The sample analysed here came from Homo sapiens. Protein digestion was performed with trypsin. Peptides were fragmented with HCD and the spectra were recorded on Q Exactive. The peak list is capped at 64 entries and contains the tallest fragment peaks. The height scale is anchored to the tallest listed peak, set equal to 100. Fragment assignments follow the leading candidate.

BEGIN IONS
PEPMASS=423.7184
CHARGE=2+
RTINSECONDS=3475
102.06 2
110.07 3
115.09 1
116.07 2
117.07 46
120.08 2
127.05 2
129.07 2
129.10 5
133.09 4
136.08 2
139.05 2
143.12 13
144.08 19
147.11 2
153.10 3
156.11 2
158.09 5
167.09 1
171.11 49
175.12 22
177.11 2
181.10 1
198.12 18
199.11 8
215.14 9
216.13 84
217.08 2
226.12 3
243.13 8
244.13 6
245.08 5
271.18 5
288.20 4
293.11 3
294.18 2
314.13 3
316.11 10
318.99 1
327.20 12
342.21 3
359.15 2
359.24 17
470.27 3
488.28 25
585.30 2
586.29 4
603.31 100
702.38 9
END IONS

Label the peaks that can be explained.
175.12 = y1, 288.20 = y2, 359.24 = y3, 488.28 = y4, 603.31 = y5, 702.38 = y6, 244.13 = b2, 359.15 = b3, 158.09 = y1-NH3, 271.18 = y2-NH3, 342.21 = y3-NH3, 470.27 = y4-H2O, 585.30 = y5-H2O, 586.29 = y5-NH3, 226.12 = b2-H2O, 117.07 = a1, 216.13 = a2, 217.08 = internal DE-CO, 245.08 = internal DE, 316.11 = internal DEA, 102.06 = imm(E)

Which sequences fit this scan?
[Carbamidomethyl]-SVDEALR, 0.85; alternatively other, 0.15

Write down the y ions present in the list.
y1, y2, y3, y4, y5 and y6.

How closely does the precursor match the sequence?
We calculate m/z 423.7194, so the error is -2.4 ppm.

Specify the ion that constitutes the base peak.
m/z: 603.31 | Ion: y5 | Description: the last 5 residues (DEALR), charge 1+